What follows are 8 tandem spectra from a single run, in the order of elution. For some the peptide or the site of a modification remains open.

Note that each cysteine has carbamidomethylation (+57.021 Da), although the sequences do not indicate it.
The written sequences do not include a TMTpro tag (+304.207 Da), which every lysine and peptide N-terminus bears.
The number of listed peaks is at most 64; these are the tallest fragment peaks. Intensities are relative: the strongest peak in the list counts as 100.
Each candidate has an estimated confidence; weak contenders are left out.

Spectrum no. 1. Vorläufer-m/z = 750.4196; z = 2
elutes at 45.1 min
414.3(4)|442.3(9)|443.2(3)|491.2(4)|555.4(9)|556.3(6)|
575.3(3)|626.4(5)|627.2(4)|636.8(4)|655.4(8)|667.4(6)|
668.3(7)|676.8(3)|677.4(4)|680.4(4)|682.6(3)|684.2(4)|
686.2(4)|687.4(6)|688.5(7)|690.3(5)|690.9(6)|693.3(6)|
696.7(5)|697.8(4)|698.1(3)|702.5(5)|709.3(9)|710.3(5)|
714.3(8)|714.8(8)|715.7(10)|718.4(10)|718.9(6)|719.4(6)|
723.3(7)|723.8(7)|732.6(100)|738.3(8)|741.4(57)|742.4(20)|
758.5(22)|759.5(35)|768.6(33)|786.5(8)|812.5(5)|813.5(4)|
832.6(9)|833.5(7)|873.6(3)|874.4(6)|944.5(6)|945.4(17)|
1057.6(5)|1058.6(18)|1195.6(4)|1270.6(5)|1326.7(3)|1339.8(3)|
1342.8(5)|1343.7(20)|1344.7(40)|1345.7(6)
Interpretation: HLADAPAVSASR at M+1, almost certain, 99%
Molecular formula: C58[13C]7H108N18[15N]2O20
Taxon: Streptomyces formicae
Neutral mass: 1498.825 Da (M+1 peak)
Ion assignments: 758.5 = y8 | 442.3 = b1 | 555.4 = b2 | 723.3 = b4-H2O | 944.5 = y10 | 687.4 = y7 | 626.4 = b3 | 812.5 = b5 | 1057.6 = y11 | 414.3 = a1 | 873.6 = y9 | 443.2 = b1 isotope

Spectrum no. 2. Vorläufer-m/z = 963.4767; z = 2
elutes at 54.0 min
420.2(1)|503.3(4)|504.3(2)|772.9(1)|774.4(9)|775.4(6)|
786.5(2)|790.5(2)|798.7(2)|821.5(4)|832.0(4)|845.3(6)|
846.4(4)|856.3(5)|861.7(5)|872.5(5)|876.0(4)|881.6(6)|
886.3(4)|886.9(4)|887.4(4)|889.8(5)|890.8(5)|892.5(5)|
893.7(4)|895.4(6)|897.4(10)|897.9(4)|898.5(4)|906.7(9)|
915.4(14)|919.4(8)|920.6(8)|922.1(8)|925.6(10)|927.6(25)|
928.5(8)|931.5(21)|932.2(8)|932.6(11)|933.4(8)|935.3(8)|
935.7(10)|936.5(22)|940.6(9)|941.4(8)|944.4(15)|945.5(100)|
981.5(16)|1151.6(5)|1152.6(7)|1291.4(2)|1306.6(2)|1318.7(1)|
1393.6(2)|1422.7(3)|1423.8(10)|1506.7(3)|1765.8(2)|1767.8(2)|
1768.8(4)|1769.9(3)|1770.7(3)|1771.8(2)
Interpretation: DISGETEDSALPGSSR at M+1, about even, 60% or something unlisted, about even, 40%
Neutral mass: 1924.939 Da (M+1 peak)
Ion assignments: 774.4 = y8 | 1151.6 = b8 | 872.5 = y9-NH3 | 503.3 = y5 | 1422.7 = b11 | 420.2 = b1

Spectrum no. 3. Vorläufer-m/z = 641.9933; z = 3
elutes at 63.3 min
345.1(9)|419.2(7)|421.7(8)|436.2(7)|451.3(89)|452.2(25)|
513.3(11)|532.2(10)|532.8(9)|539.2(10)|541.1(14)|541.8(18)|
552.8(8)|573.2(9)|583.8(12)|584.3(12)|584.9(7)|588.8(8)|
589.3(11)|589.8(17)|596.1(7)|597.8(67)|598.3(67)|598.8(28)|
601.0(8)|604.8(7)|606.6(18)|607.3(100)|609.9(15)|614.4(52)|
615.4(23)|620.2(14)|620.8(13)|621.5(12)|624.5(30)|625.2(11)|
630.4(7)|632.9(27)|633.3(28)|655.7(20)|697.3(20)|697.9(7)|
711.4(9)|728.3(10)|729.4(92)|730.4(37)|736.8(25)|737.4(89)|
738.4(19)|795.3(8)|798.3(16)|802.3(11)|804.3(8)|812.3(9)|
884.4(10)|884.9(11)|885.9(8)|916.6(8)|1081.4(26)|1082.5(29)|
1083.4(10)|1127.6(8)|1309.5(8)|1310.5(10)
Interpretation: MSDVGDGDIDYK at M+1, almost certain, 99%
Molecular formula: C70[13C]14H133N15[15N]4O29S
Taxon: Streptomyces formicae
Neutral mass: 1922.958 Da (M+1 peak)
Ion assignments: 729.4 = y3 | 451.3 = y1 | 598.3 = b9(2+) | 614.4 = y2 | 730.4 = y3 isotope | 1081.4 = b8 | 736.8 = b11(2+) | 452.2 = y1 isotope | 615.4 = y2 isotope | 541.1 = b8(2+) | 620.2 = b3-H2O | 532.2 = b8-H2O(2+) | 711.4 = y3-H2O | 421.7 = y4(2+) | 1309.5 = b10 | 588.8 = b9-H2O(2+) | 436.2 = b1

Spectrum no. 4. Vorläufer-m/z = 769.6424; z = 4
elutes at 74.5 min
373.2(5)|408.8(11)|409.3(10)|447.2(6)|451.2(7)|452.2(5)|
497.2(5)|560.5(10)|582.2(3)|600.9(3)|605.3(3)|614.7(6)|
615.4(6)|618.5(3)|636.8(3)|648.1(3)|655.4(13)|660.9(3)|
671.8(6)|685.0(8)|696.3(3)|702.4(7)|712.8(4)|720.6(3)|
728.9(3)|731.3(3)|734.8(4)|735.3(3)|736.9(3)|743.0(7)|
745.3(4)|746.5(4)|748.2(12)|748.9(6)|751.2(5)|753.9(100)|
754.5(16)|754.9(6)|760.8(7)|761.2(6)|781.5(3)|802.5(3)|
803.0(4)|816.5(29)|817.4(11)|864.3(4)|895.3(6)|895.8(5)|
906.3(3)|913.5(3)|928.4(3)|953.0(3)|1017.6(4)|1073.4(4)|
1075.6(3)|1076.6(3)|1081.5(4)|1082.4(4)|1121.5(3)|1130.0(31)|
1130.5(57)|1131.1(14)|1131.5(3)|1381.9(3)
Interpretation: AALGQAPQEDGQLELAFDEAEQQRR at M+1, highly likely, 90%
Molecular formula: C124[13C]7H209N37[15N]2O46
Taxon: Streptomyces formicae
Neutral mass: 3074.540 Da (M+1 peak)
Ion assignments: 753.9 = y19(3+) | 1130.5 = y19(2+) | 816.5 = b6 | 817.4 = b6 isotope | 408.8 = b6(2+) | 560.5 = b3 | 447.2 = b2 | 803.0 = y13(2+) | 1081.5 = y18(2+) | 1017.6 = y17(2+) | 953.0 = y16(2+)

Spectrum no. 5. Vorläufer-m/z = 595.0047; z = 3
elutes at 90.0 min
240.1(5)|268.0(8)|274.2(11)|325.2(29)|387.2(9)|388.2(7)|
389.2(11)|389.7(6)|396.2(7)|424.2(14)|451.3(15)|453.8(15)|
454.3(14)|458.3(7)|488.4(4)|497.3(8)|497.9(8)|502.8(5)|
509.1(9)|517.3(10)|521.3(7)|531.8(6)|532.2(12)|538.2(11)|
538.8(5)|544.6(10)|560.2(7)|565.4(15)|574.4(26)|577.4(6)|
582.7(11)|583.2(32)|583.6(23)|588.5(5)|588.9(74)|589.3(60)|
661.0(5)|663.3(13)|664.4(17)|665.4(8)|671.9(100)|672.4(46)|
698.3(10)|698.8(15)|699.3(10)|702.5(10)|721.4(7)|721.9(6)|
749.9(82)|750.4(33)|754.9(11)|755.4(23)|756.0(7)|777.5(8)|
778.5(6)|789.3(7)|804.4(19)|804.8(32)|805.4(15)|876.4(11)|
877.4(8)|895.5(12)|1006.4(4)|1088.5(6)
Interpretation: IVFLESSDEALVR at M+1, highly likely, 90%
Molecular formula: C74[13C]7H133N17[15N]2O25
Neutral mass: 1781.992 Da (M+1 peak)
Ion assignments: 588.9 = p-H2O(3+) | 804.8 = b12(2+) | 664.4 = b3 | 698.8 = b10(2+) | 663.3 = b9(2+) | 274.2 = y2 | 754.9 = b11(2+) | 876.4 = y8 | 702.5 = y6 | 517.3 = b2 | 387.2 = y3 | 665.4 = b3 isotope | 777.5 = b4 | 497.3 = b6(2+) | 789.3 = y7 | 458.3 = y4 | 531.8 = b7-H2O(2+) | 488.4 = b6-H2O(2+)

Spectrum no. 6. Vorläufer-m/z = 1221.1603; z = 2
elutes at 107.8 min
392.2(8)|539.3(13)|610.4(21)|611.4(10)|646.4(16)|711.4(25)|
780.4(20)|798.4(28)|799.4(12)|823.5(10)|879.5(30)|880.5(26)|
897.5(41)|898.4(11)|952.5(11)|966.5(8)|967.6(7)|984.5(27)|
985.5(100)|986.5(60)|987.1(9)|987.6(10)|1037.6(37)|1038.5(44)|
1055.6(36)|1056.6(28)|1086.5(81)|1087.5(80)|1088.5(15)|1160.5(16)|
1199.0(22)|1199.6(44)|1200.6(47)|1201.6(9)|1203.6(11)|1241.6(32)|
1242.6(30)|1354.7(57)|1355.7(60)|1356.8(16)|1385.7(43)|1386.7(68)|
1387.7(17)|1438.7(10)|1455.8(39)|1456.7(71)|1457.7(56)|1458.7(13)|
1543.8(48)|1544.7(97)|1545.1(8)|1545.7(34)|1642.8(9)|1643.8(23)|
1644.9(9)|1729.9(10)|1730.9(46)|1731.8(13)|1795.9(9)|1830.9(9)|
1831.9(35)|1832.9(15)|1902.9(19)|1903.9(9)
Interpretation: SFATSVSAWITPLEALDTAR at M+1, almost certain, 99%
Molecular formula: C104[13C]7H175N25[15N]2O34
Taxon: Streptomyces formicae
Neutral mass: 2440.306 Da (M+1 peak)
Ion assignments: 985.5 = y9 | 1086.5 = y10 | 1456.7 = y13 | 986.5 = y9 isotope | 1355.7 = b10 isotope | 1354.7 = b10 | 1457.7 = y13 isotope | 1543.8 = y14 | 1199.6 = y11 | 1385.7 = y12 | 897.5 = b6 | 1455.8 = b11 | 1037.6 = b8-H2O | 1055.6 = b8 | 1241.6 = b9 | 1242.6 = b9 isotope | 879.5 = b6-H2O | 1056.6 = b8 isotope | 798.4 = b5 | 984.5 = b7 | 711.4 = b4 | 610.4 = b3 | 780.4 = b5-H2O | 646.4 = y6 | 539.3 = b2 | 799.4 = b5 isotope | 898.4 = b6 isotope | 611.4 = b3 isotope | 1438.7 = y13-H2O | 1729.9 = y16 | 1830.9 = y17 | 1642.8 = y15 | 966.5 = b7-H2O | 392.2 = b1

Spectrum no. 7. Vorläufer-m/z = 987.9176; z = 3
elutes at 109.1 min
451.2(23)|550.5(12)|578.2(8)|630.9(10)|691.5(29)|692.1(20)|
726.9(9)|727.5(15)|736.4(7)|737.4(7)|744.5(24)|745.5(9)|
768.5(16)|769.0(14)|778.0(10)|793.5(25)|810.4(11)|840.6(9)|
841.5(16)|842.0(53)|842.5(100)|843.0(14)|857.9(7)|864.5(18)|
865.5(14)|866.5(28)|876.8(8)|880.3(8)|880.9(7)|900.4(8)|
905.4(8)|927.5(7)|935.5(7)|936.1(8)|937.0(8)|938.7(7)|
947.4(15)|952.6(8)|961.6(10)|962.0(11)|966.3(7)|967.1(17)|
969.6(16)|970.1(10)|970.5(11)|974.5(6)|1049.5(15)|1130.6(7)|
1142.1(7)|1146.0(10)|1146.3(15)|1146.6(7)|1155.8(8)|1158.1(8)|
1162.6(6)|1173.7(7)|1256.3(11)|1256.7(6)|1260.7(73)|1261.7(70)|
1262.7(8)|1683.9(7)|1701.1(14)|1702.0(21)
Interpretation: GVAIVPTLVNIATFPDLAAGGEVK at M+1, more likely than not, 80% or GVAIVPTLVN[+0.9840]IATFPDLAAGGEVK, less likely, 10%
The 1 Da shift has two readings: isotope or deamidation.
Taxon: Streptomyces formicae
Neutral mass: 2960.731 Da (M+1 peak)
Ion assignments (best match): 842.5 = b14-H2O(2+) | 1260.7 = y10 | 1261.7 = y10 isotope | 691.5 = b11(2+) | 793.5 = y5 | 744.5 = b5 | 451.2 = y1 | 864.5 = y6 | 841.5 = b6 | 768.5 = b13-H2O(2+) | 1049.5 = b18(2+) | 1701.1 = b14 | 550.5 = y2 | 630.9 = y10(2+) | 745.5 = b5 isotope | 726.9 = b12(2+) | 736.4 = y4 | 935.5 = y7 | 1146.6 = y9-NH3 | 1683.9 = b14-NH3

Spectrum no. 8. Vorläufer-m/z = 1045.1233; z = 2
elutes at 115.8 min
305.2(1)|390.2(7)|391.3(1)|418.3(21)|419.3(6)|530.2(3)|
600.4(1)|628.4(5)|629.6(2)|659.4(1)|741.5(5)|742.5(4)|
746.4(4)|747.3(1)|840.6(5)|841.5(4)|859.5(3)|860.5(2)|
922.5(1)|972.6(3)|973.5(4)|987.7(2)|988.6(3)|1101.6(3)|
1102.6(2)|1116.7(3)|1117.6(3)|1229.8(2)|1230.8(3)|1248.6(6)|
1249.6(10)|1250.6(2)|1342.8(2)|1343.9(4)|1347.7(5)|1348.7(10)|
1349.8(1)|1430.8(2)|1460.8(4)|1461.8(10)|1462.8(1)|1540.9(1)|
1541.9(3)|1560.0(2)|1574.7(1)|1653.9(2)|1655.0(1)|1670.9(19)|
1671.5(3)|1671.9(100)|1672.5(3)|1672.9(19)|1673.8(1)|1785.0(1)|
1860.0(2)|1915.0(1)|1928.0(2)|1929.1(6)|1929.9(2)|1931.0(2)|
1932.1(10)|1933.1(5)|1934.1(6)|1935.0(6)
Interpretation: LPILVFELLSEGNIAR at M+1, almost certain, 99%
Molecular formula: C91[13C]7H163N21[15N]2O26
Taxon: Streptomyces formicae
Neutral mass: 2088.232 Da (M+1 peak)
Ion assignments: 418.3 = b1 | 1670.9 = y15 | 390.2 = a1 | 1248.6 = y11 | 419.3 = b1 isotope | 628.4 = b3 | 840.6 = b5 | 741.5 = b4 | 1347.7 = y12 | 746.4 = y7 | 1460.8 = y13 | 972.6 = y9 | 1116.7 = b7 | 530.2 = y5 | 859.5 = y8 | 1541.9 = b11-NH3 | 1101.6 = y10 | 987.7 = b6 | 1342.8 = b9 | 1653.9 = y15-NH3 | 1229.8 = b8 | 860.5 = y8 isotope | 629.6 = b3 isotope | 747.3 = y7 isotope | 1540.9 = b11-H2O | 600.4 = a3 | 1655.0 = y15-NH3 isotope | 659.4 = y6

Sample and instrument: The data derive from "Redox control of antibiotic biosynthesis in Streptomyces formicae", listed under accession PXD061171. Sample organism: Streptomyces formicae. Conditions of this sample: material: whole-cell biomass; medium: SFM agar; time: 5 days growth. Proteins were cut into peptides with trypsin. Tandem mass spectra were obtained on Orbitrap Eclipse by means of CID fragmentation. Expect fragment mass errors of up to 0.5 m/z.